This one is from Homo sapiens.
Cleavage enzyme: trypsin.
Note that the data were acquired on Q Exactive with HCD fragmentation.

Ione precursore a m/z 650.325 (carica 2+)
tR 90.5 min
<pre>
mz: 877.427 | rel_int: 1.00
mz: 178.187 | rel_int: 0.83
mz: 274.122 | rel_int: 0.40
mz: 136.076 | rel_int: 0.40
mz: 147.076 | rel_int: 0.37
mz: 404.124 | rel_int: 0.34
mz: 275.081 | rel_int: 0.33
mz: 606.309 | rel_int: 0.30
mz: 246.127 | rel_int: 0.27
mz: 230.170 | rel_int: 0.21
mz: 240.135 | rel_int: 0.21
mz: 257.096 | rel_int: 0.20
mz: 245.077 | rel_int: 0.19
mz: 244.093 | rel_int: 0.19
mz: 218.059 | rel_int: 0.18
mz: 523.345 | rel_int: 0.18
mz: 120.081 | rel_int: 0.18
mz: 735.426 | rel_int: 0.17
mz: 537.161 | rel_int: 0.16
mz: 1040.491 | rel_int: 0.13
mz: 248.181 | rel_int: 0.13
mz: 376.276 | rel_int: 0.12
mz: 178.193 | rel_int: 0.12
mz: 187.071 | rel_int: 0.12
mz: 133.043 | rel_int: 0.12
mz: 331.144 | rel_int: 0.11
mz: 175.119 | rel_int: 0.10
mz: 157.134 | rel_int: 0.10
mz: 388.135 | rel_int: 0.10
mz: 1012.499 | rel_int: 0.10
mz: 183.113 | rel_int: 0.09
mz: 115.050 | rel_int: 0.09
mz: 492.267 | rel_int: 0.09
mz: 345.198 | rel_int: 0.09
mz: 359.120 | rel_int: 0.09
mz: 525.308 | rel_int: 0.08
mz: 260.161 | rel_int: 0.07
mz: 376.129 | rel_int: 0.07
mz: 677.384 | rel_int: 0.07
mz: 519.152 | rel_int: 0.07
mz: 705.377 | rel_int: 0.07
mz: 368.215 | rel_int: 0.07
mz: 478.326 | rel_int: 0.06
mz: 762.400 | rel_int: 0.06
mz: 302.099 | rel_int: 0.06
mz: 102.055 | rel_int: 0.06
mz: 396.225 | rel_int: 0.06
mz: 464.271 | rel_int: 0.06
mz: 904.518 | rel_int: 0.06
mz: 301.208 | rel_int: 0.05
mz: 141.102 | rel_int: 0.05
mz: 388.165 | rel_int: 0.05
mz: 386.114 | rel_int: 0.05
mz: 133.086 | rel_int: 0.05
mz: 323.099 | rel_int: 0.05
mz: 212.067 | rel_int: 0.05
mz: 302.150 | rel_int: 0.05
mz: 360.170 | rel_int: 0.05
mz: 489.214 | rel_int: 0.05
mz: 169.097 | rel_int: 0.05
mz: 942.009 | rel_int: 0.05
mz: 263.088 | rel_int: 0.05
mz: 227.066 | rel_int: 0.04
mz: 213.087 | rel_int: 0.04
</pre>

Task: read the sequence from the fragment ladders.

Precursor m/z 650.325, charge 2+, neutral mass 1298.635 Da.

b series, reading in from the N-terminus, initial value a proton (1.007):
b1 345.198: +344.191 = D with the terminal +229.16
b2 492.267: +147.069 = F
b3 606.309: +114.042 = N
b4 705.377: +99.068 = V
b5 762.400: +57.023 = G
b6 877.427: +115.027 = D
b7 1040.491: +163.064 = Y
What is left from the last b ion to MH+ less water: 241.14 = a gap (could be L/I + Q, in either order)

Combined: [+229.1629]-DFNVGDY<gap 241.14>. These steps give only the mass of each gap.

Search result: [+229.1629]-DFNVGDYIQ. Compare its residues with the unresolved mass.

241.14 Da is IQ, whose residues add up to 241.143.
Peptide mass: 1298.635 Da (calculated).

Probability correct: 0.99
Annotated peaks:
| m/z | ion |
|---|---|
| 877.427 | b6 |
| 136.076 | immonium Y |
| 147.076 | y1 |
| 606.309 | b3 |
| 230.170 | cleaved tag |
| 120.081 | immonium F |
| 1040.491 | b7 |
| 1012.499 | a7 |
| 492.267 | b2 |
| 345.198 | b1 |
| 260.161 | y2 |
| 677.384 | a4 |
| 705.377 | b4 |
| 762.400 | b5 |
| 464.271 | a2 |